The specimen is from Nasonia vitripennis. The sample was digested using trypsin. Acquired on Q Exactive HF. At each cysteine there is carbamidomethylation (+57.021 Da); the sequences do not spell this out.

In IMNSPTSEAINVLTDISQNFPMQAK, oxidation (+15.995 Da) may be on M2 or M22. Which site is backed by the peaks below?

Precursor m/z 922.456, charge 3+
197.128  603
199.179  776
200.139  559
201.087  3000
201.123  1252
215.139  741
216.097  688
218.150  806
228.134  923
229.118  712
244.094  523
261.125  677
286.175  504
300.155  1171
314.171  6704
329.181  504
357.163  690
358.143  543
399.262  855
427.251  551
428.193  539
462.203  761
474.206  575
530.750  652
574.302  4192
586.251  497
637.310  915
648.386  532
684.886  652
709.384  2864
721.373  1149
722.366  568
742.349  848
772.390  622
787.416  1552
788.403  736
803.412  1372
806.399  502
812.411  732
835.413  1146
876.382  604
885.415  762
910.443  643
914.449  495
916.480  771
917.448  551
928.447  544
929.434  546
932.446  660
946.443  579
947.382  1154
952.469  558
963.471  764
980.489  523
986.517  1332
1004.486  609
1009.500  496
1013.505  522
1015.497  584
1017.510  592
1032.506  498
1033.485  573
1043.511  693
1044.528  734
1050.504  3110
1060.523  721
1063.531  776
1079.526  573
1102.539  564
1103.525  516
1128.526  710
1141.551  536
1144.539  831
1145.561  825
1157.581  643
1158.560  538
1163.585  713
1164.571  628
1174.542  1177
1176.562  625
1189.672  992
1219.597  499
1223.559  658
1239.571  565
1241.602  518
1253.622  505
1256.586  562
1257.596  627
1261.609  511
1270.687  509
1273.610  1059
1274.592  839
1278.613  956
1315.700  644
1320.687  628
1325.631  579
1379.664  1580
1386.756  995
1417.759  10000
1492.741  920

There is a fit between y5 at 574.302, y9 at 1050.504 and y12 at 1379.664 and M2, and none between y5 at 574.302, y9 at 1050.504 and y12 at 1379.664 and M22. Result: site M2, IM[+15.9949]NSPTSEAINVLTDISQNFPMQAK.

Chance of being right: 99%
Annotated peaks: b2-64 197.128, y2-18 200.139, y2-17 201.123, y2 218.150, b2 261.125, internal-EAI 314.171, y3-17 329.181, b3-17 358.143, internal-PMQA 428.193, b4 462.203, y5 574.302, y6 721.373, y7 835.413, b8 876.382, y8-17 946.443, y8 963.471, y9-17 1033.485, y19-18^2 1044.528, y9 1050.504, y10 1163.585, b11 1174.542, b12-17 1256.586, b12-17+i 1257.596, b12 1273.610, y11 1278.613, y12 1379.664, y13 1492.741